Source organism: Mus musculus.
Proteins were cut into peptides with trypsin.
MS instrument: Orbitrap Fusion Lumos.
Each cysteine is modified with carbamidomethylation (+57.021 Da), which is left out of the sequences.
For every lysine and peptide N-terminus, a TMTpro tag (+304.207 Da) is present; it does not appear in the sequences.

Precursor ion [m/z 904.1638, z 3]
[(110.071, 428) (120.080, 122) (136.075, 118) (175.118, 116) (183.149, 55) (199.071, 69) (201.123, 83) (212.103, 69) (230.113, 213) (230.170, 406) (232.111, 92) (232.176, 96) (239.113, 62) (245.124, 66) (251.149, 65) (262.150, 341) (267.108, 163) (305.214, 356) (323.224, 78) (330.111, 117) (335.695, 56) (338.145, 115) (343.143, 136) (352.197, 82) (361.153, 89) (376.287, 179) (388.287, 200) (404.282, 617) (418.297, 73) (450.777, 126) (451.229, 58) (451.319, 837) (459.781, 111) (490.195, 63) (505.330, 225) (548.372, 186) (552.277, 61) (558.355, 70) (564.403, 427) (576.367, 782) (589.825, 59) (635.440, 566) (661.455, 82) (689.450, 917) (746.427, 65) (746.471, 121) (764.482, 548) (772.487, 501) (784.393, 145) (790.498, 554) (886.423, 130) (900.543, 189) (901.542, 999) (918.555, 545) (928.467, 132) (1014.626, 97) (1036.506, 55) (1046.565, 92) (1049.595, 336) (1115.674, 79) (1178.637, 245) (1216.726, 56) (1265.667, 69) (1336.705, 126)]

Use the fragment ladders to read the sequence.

Precursor (3+) at m/z 904.1638: neutral mass 2709.470 Da.

Series: y; read from: C-terminus; start: water plus a proton (19.018):
y1 451.319: +432.301 = K(+304.21)
y2 564.403: +113.084 = L/I
y3 635.440: +71.037 = A
y4 764.482: +129.042 = E
y5 901.542: +137.060 = H
y6 1014.626: +113.084 = L/I
y7 1115.674: +101.048 = T
Mass difference, last y ion to MH+: 1594.80 = a stretch that the mass alone does not identify

Take a proton (1.007) as the start and read the b series from the N-terminus:
b1 404.282: +403.275 = V with the terminal +304.21
b2 505.330: +101.048 = T
b3 576.367: +71.037 = A
b4 689.450: +113.083 = L/I
b5 790.498: +101.048 = T
b6 918.555: +128.057 = Q
b7 1049.595: +131.040 = M
b8 1178.637: +129.042 = E
b9 1265.667: +87.030 = S
b10 1336.705: +71.038 = A

Between the cleavages of b 1336.705 and y 1115.674, by the precursor mass: 259.11 = a gap, perhaps C(+57.02) + V, or M + Q

What the steps support is VTALTQMESA[259.11]TLHEALK; they leave the rest open. Leu and Ile weigh the same, so both are written L.

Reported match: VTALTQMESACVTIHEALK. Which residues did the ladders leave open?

Gap 259.11 -> C[Carbamidomethyl]V (259.099)
Its calculated mass is 2709.469 Da, and the precursor gives 2709.470.

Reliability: 0.99
Identified fragments:
451.319: y1
564.403: y2
635.440: y3
764.482: y4
901.542: y5
1014.626: y6
1115.674: y7
404.282: b1
505.330: b2
576.367: b3
689.450: b4
790.498: b5
918.555: b6
1049.595: b7
1178.637: b8
1265.667: b9
1336.705: b10
746.471: y4-18
558.355: b3-18
772.487: b5-18
900.543: b6-18
376.287: a1
548.372: a3
661.455: a4
201.123: internal VT
212.103: internal TQ-18
230.113: internal TQ
239.113: internal HE-28
251.149: internal IH
267.108: internal HE
338.145: internal HEA
343.143: internal TQM-18
352.197: internal TIH
361.153: internal TQM
451.229: internal IHEA
490.195: internal TQME
110.071: Imm-H
305.214: intact tag